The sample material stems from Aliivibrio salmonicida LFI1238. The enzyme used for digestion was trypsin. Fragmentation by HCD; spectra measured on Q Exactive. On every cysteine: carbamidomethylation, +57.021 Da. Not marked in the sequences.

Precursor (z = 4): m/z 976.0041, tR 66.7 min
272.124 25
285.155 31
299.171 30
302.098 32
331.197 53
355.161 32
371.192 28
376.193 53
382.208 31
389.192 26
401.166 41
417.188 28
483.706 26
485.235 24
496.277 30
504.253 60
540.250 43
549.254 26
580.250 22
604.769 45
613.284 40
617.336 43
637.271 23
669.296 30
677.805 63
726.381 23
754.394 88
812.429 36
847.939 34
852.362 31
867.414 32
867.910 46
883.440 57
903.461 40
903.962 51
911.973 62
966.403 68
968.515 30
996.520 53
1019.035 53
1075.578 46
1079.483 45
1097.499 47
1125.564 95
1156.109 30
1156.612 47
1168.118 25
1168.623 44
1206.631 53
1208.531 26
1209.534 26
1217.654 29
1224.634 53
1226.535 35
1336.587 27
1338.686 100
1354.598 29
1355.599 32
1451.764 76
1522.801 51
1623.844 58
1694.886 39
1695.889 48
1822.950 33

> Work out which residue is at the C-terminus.
Residue: arginine (R).

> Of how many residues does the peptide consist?
35 residues in total.

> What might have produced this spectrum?
1. EPAHYGSQNLEQIVNALTIQATALNVELEHLQSNR - 99%

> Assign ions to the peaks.
int. VNA 285.155, int. NAL 299.171, int. LEQ 371.192, y3 376.193, b4-H2O 417.188, b9-H2O++ 483.706, int. QNLE 485.235, y4 504.253, b10-H2O++ 540.250, b10++ 549.254, b5-H2O 580.250, b11-H2O++ 604.769, y5 617.336, b6-H2O 637.271, b12-NH3++ 669.296, b12++ 677.805, y12++ 726.381, y6 754.394, y14++ 812.429, y15++ 847.939, b8-H2O 852.362, b16-H2O++ 867.414, b16-NH3++ 867.910, y7 883.440, y16-NH3++ 903.461, y16-NH3++ isotope 903.962, y16++ 911.973, b9-H2O 966.403, y17++ 968.515, y8 996.520, y18++ 1019.035, y19++ 1075.578, b10-H2O 1079.483, b10 1097.499, y9 1125.564, y21++ 1168.118, y21++ isotope 1168.623, y10-H2O 1206.631, b11-H2O 1208.531, b11-H2O isotope 1209.534, y22++ 1217.654, y10 1224.634, b11 1226.535, b12-H2O 1336.587, y11 1338.686, b12 1354.598, b12 isotope 1355.599, y12 1451.764, y13 1522.801, y14 1623.844, y15 1694.886, y15 isotope 1695.889, y16 1822.950

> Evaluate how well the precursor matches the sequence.
Computed m/z 976.0014, giving +2.7 ppm error.